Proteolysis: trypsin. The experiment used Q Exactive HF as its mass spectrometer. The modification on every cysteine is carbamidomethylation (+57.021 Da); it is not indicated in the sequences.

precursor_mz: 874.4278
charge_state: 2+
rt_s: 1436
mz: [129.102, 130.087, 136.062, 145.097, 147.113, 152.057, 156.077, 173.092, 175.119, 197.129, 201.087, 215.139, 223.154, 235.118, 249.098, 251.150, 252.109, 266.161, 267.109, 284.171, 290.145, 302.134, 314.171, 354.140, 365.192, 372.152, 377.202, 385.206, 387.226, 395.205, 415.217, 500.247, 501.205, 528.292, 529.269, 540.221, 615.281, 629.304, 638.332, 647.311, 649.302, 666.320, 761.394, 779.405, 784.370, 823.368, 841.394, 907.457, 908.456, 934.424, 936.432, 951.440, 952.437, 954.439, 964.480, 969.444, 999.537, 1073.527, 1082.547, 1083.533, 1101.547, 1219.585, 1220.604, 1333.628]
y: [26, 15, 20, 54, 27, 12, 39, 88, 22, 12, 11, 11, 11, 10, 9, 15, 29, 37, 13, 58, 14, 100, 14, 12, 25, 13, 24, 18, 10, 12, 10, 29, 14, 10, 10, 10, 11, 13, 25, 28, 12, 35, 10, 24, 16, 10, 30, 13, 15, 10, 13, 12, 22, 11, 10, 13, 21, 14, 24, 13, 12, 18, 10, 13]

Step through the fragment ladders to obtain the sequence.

A neutral mass of 1746.841 Da follows from the precursor at m/z 874.4278 with charge 2+.

From a start of water plus a proton (19.018), the y ions read from the C-terminal end:
y1 147.113: +128.095 = K
y2 284.171: +137.058 = H
y4 500.247: +216.076 = a gap consistent with D + T, or E + S
y5 647.311: +147.064 = F
y6 784.370: +137.059 = H
y7 841.394: +57.024 = G
y8 969.444: +128.050 = Q
y9 1082.547: +113.103 = L/I
Spacing between the final y ion and MH+: 665.30 = a gap of unknown composition

Stepping through the b ions from the N-terminus, beginning from a proton (1.007):
b2 173.092: +172.085 = a gap consistent with A + T
b3 302.134: +129.042 = E
b4 415.217: +113.083 = L/I
b5 529.269: +114.052 = N
b6 666.320: +137.051 = H
b7 779.405: +113.085 = L/I
b8 907.457: +128.052 = Q
b9 964.480: +57.023 = G
b10 1101.547: +137.067 = H

These steps get as far as [gap 172.085]ELNHLQGHF[gap 216.076]HK, leaving the gaps open. Each L may be isoleucine.

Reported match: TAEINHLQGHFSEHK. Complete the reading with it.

TA accounts for the 172.085 gap (calc. 172.085).
SE accounts for the 216.076 gap (calc. 216.075).
The peptide's calculated mass is 1746.844 Da.

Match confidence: secure
Explained peaks: y1-H2O 129.102; y1-NH3 130.087; a2 145.097; y1 147.113; b2 173.092; int. AE 201.087; int. HL-CO 223.154; int. EH-H2O 249.098; int. HL 251.150; int. NH 252.109; y2-H2O 266.161; int. EH 267.109; y2 284.171; b3 302.134; int. AEI 314.171; int. SEH 354.140; int. INH 365.192; a4 387.226; y3-H2O 395.205; b4 415.217; y4 500.247; int. HFSE 501.205; b5 529.269; y5-H2O 629.304; y5 647.311; b6-NH3 649.302; b6 666.320; b7-H2O 761.394; b7 779.405; y6 784.370; y7-H2O 823.368; y7 841.394; b8 907.457; b8+i 908.456; y8-H2O 951.440; y8-NH3 952.437; b9 964.480; y8 969.444; y9 1082.547; b10-H2O 1083.533; b10 1101.547; y10 1219.585; y11 1333.628